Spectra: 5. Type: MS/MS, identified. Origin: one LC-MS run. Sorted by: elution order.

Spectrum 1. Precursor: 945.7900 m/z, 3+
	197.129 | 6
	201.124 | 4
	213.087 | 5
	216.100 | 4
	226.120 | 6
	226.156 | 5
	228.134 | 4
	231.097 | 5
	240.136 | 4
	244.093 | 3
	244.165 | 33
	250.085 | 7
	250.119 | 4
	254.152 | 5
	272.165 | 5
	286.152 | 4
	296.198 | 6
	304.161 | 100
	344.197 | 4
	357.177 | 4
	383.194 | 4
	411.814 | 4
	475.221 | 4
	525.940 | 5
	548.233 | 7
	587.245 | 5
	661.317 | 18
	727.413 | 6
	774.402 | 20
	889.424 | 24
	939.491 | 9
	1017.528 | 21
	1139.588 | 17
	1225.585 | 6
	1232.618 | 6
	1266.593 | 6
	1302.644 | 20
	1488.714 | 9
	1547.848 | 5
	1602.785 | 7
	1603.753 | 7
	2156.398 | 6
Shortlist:
1. AVTELGRPDAEYWN(+0.98)SQKDILEDER (very likely, 85%)
2. AVTELGRPDAEYWNSQKDILEDER via the M+1 peak (long shot, 10%)
Calculated mass: 2834.3359 Da; Backbone bonds with an ion: 13 of 23
Peak labels (top candidate): 304.161 = y2; 244.165 = a3; 889.424 = y7; 1017.528 = y8; 774.402 = y6; 1302.644 = b12; 661.317 = y5; 1139.588 = b11; 1488.714 = b13; 939.491 = b9; 1603.753 = b14; 548.233 = y4; 727.413 = b7; 1266.593 = b22^2+; 1232.618 = y10; 213.087 = int(PD); 272.165 = b3; 254.152 = b3-H2O; 231.097 = int(TE); 383.194 = b4-H2O; 286.152 = y2-H2O; 344.197 = int(SQK); 201.124 = int(VT); 216.100 = int(SQ)

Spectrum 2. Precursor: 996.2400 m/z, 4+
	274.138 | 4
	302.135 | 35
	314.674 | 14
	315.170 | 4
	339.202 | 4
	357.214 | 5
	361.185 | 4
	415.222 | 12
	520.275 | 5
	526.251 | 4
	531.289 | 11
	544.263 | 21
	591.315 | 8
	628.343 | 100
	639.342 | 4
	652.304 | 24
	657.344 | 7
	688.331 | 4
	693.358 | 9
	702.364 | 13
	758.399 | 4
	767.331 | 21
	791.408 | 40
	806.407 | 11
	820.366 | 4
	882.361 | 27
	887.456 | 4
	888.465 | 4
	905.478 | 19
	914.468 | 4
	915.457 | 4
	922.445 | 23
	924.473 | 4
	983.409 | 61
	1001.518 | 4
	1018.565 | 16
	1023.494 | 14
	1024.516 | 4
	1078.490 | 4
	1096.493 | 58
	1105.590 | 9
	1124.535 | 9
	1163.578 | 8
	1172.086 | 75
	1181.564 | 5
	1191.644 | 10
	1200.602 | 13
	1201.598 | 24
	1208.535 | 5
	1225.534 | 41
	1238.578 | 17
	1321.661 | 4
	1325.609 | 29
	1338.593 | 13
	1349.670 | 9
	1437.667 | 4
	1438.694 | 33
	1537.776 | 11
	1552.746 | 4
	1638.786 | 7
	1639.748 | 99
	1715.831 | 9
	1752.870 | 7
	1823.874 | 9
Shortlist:
1. TYNSIM(+15.99)KC(+57.02)DIDIRKDLYANNVLSGGTTMYPGIADR (very likely, 90%)
Calculated mass: 3980.9071 Da; Backbone bonds with an ion: 12 of 34
Peak labels: 628.343 = y6; 1225.534 = b10-NH3; 791.408 = y7; 1438.694 = y14; 1325.609 = y13; 922.445 = y8; 1238.578 = y12; 1023.494 = y9; 314.674 = y6^2+; 531.289 = y5; 1537.776 = y15; 1124.535 = y10; 357.214 = int(KDL); 1181.564 = y11; 520.275 = int(KDLY); 339.202 = int(PGIA); 361.185 = y3; 915.457 = b23^3+

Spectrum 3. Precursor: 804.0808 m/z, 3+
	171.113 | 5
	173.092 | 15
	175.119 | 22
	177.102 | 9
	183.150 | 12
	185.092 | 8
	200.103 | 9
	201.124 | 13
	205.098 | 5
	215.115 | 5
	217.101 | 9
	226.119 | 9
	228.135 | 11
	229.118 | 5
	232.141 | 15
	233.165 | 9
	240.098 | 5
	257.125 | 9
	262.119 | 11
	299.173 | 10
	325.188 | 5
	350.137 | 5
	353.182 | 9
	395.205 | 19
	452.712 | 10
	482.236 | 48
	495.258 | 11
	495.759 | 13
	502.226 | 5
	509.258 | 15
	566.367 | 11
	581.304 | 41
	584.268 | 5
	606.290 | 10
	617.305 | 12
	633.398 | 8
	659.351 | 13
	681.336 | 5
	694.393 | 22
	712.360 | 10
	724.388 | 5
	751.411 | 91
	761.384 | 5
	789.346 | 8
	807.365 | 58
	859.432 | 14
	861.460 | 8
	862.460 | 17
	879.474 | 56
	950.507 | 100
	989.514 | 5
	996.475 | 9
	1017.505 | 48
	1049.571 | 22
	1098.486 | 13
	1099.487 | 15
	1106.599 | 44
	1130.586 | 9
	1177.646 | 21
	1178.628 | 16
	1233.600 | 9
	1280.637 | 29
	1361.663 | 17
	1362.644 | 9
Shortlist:
1. FKGDSGGPLVC(+57.02)N(+0.98)KVAQGIVSYGR (very likely, 95%)
Calculated mass: 2409.2111 Da; Backbone bonds with an ion: 12 of 22
Peak labels: 950.507 = y9; 751.411 = y7; 879.474 = y8; 482.236 = y4; 581.304 = y5; 175.119 = y1; 694.393 = y6; 1049.571 = y10; 395.205 = y3; 1361.663 = b13; 232.141 = y2; 859.432 = b9; 712.360 = y21^3+; 299.173 = int(VAQ); 257.125 = int(AQG); 200.103 = int(AQ); 861.460 = y8-H2O; 171.113 = int(VA); 681.336 = b13^2+; 325.188 = int(GGPL); 215.115 = y2-NH3

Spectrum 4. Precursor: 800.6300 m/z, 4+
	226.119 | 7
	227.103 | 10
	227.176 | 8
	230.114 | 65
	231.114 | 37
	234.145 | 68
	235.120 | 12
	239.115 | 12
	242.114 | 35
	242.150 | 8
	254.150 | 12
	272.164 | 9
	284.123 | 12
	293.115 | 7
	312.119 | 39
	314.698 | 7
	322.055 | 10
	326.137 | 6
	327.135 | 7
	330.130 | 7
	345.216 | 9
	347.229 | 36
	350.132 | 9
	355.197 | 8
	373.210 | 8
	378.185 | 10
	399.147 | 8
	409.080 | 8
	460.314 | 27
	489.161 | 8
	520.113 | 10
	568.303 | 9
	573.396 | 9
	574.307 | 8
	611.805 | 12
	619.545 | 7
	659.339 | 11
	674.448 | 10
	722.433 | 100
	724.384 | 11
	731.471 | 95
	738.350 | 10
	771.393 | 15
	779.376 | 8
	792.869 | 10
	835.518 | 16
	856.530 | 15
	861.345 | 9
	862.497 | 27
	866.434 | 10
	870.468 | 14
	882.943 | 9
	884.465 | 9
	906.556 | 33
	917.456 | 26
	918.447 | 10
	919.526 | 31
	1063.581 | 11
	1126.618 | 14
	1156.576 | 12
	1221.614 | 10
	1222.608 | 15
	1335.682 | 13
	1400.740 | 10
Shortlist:
1. SESC(+57.02)DC(+57.02)LQGFQLTHSLGGGTGSGMGTLLISK via the M+1 peak (very likely, 90%)
Calculated mass: 3197.4791 Da; Backbone bonds with an ion: 10 of 30
Peak labels: 731.471 = y7; 234.145 = y2; 347.229 = y3; 919.526 = y9; 460.314 = y4; 862.497 = y8; 1335.682 = y15; 1063.581 = y11; 659.339 = y15-H2O^2+; 674.448 = y6; 573.396 = y5; 574.307 = y12-NH3^2+

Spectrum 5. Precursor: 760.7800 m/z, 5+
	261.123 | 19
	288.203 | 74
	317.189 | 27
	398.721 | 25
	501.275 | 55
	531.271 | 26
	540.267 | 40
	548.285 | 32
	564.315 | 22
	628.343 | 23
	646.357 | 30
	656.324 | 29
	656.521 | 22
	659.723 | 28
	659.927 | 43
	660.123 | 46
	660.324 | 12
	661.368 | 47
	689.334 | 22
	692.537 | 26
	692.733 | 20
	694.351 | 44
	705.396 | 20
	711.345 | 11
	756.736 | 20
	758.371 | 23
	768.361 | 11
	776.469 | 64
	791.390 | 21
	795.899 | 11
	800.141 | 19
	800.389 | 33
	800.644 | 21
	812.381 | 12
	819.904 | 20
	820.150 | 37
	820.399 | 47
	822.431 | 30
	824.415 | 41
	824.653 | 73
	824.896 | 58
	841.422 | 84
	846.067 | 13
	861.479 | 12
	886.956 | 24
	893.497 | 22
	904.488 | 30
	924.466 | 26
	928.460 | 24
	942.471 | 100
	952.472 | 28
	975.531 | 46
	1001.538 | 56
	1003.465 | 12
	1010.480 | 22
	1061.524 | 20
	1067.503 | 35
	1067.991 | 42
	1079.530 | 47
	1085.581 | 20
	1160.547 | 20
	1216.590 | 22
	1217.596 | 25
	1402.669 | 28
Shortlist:
1. TLKYPIEHGIITNWDDMEKIWHHTFYNELR (very likely, 90%)
Calculated mass: 3798.8617 Da; Backbone bonds with an ion: 13 of 29
Peak labels: 942.471 = y7; 841.422 = y6; 288.203 = y2; 1079.530 = y8; 694.351 = y5; 540.267 = y8^2+; 1067.503 = y16^2+; 822.431 = y12^2+; 952.472 = y14^2+; 1402.669 = y10; 531.271 = y8-H2O^2+; 924.466 = y7-H2O; 1217.596 = y9 iso1; 886.956 = y13^2+; 758.371 = y11^2+; 1216.590 = y9; 1160.547 = y17^2+; 1061.524 = y8-H2O

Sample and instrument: Organism: Homo sapiens. Fragmentation was done with HCD.